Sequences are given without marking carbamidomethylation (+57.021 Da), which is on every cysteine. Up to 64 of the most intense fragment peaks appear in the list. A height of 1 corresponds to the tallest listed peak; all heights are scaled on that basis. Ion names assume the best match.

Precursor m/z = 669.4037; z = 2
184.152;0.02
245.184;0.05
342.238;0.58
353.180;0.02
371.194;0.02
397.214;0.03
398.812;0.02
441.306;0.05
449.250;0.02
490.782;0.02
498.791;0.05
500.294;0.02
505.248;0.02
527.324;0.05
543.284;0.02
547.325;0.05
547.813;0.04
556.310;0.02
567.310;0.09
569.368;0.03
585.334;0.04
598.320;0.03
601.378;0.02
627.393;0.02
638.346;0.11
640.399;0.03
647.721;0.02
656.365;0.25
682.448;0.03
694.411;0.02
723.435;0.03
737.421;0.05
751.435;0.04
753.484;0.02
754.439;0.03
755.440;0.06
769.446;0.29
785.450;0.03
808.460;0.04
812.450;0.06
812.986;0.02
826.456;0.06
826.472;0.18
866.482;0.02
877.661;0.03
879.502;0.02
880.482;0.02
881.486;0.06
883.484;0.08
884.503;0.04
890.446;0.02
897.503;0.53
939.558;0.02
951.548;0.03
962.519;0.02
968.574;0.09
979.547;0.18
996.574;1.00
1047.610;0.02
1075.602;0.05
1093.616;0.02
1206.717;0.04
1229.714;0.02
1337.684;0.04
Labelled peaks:
- 245.184: y2
- 342.238: y3
- 353.180: b3-H2O
- 371.194: b3
- 441.306: y4
- 449.250: b8++
- 498.791: b9++
- 547.325: b10++
- 567.310: b4-H2O
- 569.368: y6
- 585.334: b4
- 638.346: b5-H2O
- 656.365: b5
- 682.448: y7
- 751.435: b6-H2O
- 753.484: y8
- 769.446: b6
- 808.460: b7-H2O
- 826.472: b7
- 879.502: b8-H2O
- 880.482: b8-NH3
- 897.503: b8
- 968.574: a9
- 979.547: b9-NH3
- 996.574: b9
- 1075.602: b10-H2O
- 1093.616: b10
- 1206.717: b11
Putative peptide: ELQK[+86.0368]AIGAVPLI 90%
PTMs: hydroxyisobutyrylation on K4 | Chemical formula: C62H108N14O18 | Intensity explained: 77% | Bond coverage: 9 of 11 | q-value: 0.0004 | Neutral mass: 1336.793 Da | Order not fixed by the main ion series: E1-Q3

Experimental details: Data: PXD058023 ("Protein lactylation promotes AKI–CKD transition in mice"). The sample originates from Mus musculus. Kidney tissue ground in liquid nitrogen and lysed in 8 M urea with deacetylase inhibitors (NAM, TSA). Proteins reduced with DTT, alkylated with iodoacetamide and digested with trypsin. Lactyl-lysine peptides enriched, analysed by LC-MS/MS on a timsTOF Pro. Recorded for this sample: material: kidney. Protease used: trypsin. Instrument of acquisition: timsTOF Pro. Fragments with a clear isotope pattern were recalculated as singly charged ions.